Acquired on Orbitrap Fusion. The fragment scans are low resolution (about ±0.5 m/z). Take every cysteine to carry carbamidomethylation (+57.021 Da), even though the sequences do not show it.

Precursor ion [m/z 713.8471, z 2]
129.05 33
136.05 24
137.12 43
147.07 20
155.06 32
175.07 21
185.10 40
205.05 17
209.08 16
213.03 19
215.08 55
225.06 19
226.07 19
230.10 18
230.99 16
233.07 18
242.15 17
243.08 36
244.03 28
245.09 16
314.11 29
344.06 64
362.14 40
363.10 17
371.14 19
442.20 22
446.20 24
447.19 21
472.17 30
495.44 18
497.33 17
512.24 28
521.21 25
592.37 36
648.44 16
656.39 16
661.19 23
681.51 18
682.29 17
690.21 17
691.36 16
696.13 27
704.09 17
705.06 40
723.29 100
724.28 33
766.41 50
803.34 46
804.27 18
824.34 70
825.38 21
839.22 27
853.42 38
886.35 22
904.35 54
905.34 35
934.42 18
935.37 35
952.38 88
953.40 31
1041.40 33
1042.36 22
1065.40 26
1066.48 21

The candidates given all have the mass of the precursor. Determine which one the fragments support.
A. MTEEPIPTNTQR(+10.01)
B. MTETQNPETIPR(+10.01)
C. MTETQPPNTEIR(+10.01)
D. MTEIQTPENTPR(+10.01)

Answer: D

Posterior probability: 0.99
Identified fragments:
- y(6), 723.29
- y(8), 952.38
- y(7), 824.34
- b(3)-H2O, 344.06
- b(2)-H2O, 215.08
- b(3) or y(6) 2+, 362.14
- parent-H2O 2+, 705.06
- y(1), 185.10
- y(6) M+1, 724.28
- y(8) M+1, 953.40
- y(9), 1065.40
- y(7) M+1, 825.38
- y(9) M+1, 1066.48
- b(2), 233.07
- y(8)-H2O, 934.42
- a(2), 205.05
- y(4), 497.33
- y(11) 2+, 648.44